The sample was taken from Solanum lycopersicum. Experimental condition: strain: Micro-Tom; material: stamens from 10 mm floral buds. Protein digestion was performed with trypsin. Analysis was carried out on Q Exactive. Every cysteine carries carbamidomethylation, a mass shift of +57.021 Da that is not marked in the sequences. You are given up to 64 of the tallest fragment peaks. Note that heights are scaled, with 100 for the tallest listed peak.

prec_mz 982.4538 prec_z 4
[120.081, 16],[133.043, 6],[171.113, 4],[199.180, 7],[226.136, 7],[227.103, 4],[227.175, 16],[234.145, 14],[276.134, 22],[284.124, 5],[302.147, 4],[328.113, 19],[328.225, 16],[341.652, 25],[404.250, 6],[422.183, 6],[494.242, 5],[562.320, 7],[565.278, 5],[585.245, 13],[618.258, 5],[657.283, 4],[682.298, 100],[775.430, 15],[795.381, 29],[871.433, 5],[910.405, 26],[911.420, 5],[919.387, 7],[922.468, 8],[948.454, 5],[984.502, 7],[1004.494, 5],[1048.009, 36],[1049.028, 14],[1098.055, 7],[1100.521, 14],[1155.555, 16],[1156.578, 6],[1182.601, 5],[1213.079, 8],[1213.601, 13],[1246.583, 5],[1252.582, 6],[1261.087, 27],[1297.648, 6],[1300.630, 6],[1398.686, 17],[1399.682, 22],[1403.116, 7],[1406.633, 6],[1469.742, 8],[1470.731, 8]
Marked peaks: y(3) +SCR = 422.183, y(4) +Y = 585.245, y(5) +P = 682.298, y(5)^2 = 341.652, y(6) +L = 795.381, y(7) +D = 910.405, y(17)^2 = 1004.494, y(18)^2 +S = 1048.009, y(22)^2 = 1261.087, b(2) +LI = 227.175, b(3) +T = 328.225, b(9) = 984.502, b(12) +FDC = 1406.633, y(4)-H2O^2 = 284.124, y(22)-NH3^2 = 1252.582, a(2) = 199.180, internal-GL = 171.113, internal-PE = 227.103, internal-PDD = 328.113, internal-PEGPFE = 657.283, imm F = 120.081, imm C(cam) = 133.043
Possible peptides:
  LITPEGPFEFDCPDDVSILDRAEETGLDLPYSCR [highly likely, 90%]
Mods: only the fixed ones
Molecular formula: C171H260N42O60S2
Calculated monoisotopic mass: 3925.8026 Da
Explained intensity: 58%
Cleavages seen: 11 of 33
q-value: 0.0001
Stretches of unproven order: P4-E9, F10-C12, P13-V16, I18-L27, S32-R34
Probable co-eluting peptide: GFAAFATDFLM[Oxidation]GGVSAAVSK/2 at m/z 981.99, with y(2) = 234.145, b(3) = 276.134, y(4) = 404.250, b(5) = 494.242, y(6) = 562.320, b(6) = 565.278, y(9) = 775.430, y(10) = 922.468, y(13) = 1297.648, y(14) = 1398.686